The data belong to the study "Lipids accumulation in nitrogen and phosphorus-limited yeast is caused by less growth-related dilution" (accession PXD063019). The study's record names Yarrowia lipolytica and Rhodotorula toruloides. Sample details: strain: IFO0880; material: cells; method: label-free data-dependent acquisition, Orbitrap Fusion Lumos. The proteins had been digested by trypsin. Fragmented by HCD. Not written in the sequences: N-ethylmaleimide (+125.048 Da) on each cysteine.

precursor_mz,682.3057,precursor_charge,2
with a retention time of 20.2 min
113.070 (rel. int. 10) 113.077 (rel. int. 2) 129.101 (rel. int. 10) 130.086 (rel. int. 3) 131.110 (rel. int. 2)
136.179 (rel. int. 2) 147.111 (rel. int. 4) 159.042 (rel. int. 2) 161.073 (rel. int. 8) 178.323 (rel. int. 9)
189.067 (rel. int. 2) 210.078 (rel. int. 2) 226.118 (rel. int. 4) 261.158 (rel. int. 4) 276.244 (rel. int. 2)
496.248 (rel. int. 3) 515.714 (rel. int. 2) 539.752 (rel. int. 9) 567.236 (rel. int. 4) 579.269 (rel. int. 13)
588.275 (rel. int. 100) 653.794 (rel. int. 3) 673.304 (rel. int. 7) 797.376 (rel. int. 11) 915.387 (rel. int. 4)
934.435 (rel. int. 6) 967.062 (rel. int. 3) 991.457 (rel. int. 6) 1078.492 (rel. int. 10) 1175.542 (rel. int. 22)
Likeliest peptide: GMPSGHSQSSFNK
Posterior probability: 0.99
Theoretical neutral mass: 1362.5986 Da
Intensity explained: 83%
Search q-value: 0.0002
Observed mass: 1362.597 Da
Annotated peaks:
147.11: y1
261.16: y2
797.38: y7
934.44: y8
991.46: y9
1078.49: y10
539.75: y10²⁺
1175.54: y11
588.28: y11²⁺
653.79: y12²⁺
189.07: b2
567.24: b6
129.10: y1-H2O
130.09: y1-NH3
579.27: y11-H2O²⁺
161.07: a2
673.30: precursor-H2O²⁺